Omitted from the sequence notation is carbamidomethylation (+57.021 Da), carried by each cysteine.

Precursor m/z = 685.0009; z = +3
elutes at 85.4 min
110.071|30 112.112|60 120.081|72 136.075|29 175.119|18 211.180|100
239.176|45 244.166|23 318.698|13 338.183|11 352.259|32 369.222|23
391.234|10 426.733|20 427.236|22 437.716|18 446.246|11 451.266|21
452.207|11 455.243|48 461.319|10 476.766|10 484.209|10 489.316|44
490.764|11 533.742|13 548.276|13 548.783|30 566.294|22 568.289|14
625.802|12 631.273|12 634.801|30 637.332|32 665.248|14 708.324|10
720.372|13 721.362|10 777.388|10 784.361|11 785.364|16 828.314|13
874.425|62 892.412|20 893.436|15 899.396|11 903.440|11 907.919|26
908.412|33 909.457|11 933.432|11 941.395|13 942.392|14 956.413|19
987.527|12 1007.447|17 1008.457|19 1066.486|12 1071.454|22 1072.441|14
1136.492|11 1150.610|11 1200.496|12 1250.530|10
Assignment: (+26.02)-VLGFCHYYLPEEQFPK [doubtful, 30%]
Peak identities: 211.180 a2; 120.081 imm. F; 874.425 y7; 239.176 b2; 110.071 imm. H; 136.075 imm. Y; 907.919 y14(2+); 244.166 y2; 437.716 y7(2+); 533.742 b8(2+); 631.273 internal-PEEQF; 1066.486 b8; 987.527 y8; 452.207 b7(2+); 899.396 y14-NH3(2+); 777.388 y6; 391.234 y3

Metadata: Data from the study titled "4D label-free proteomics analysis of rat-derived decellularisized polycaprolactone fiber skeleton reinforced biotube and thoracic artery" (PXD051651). Sample origin: Rattus norvegicus. Recorded for this sample: material: decellularized polycaprolactone fiber reinforced biotube. Enzyme: trypsin. The fragmentation method was HCD, and the measurements were made on Orbitrap Fusion.